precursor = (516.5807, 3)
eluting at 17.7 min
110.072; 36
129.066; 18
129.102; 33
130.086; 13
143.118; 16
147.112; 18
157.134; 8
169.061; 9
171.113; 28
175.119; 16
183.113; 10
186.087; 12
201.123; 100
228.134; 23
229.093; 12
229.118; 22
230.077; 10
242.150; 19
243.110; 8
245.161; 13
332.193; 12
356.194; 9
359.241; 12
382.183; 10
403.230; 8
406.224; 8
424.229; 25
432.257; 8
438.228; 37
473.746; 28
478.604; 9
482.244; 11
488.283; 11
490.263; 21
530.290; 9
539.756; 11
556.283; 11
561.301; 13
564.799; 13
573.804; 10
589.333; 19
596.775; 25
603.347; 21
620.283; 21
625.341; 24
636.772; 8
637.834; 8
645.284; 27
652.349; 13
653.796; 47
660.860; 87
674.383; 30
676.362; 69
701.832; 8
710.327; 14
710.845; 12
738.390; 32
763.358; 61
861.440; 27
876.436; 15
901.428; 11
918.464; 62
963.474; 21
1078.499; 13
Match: GALNNDSISDEERK
Confidence: 0.99
Theoretical neutral mass: 1546.7223 Da
Precursor error: -1.3 ppm
Matched intensity: 28%
Cleavages seen: 10 of 13
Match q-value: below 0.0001
Protein: Carboxyl-terminal protease (Pden_2508, A1B501)
Location: 396-409
Interpreted peaks:
  147.11 y1
  432.26 y3
  561.30 y4
  763.36 y6
  382.18 y6^2
  876.44 y7
  963.47 y8
  482.24 y8^2
  1078.50 y9
  539.76 y9^2
  596.78 y10^2
  653.80 y11^2
  129.07 b2
  242.15 b3
  356.19 b4
  129.10 y1-18
  130.09 y1-17
  645.28 y11-17^2
  701.83 y12-17^2
Another precursor seems to contribute: LGGQSTEAIR, 2+, precursor 516.28. Ions: b2 171.11, y1 175.12, b3 228.13, y3 359.24, y4 488.28, y5 589.33, y6 676.36, y8 861.44, y9 918.46

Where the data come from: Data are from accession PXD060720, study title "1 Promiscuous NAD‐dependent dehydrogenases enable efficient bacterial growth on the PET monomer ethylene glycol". The sample originates from Paracoccus denitrificans SD1. Sample details: material: cells. The enzyme used for digestion was trypsin. How were the spectra acquired? On Orbitrap Exploris 480, using HCD.